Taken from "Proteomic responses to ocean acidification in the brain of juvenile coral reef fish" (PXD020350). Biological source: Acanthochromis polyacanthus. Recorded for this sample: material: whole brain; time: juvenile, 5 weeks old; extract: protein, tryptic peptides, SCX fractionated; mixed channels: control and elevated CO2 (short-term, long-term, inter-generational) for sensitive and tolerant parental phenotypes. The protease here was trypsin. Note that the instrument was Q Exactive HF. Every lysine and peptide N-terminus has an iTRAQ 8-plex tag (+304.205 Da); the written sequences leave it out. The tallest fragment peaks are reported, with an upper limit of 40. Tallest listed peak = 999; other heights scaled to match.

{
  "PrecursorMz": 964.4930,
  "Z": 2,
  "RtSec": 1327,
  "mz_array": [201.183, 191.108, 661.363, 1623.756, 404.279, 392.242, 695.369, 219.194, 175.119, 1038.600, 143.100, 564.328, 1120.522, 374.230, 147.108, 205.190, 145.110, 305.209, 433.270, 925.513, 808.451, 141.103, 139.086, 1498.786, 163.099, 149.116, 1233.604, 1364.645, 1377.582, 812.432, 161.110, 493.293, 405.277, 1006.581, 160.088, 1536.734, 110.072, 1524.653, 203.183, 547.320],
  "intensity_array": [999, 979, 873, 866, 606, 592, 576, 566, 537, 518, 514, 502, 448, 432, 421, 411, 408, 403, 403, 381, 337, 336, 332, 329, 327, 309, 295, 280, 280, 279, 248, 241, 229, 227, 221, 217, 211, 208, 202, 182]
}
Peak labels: 175.119 y1, 392.242 b1, 493.293 b2, 547.320 y5, 564.328 b3, 661.363 y6, 695.369 b4, 808.451 b5, 1120.522 y11, 1233.604 y12, 1364.645 y13, 1536.734 y15
ID: STAMLGSAEDNTALSR
Estimated confidence: 90%
Monoisotopic mass: 1926.9624 Da
Precursor mass error: +4.7 ppm
Explained intensity: 30%
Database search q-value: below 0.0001
Measured neutral mass: 1926.971 Da
Stretches of unproven order: G6-D10, T12-S15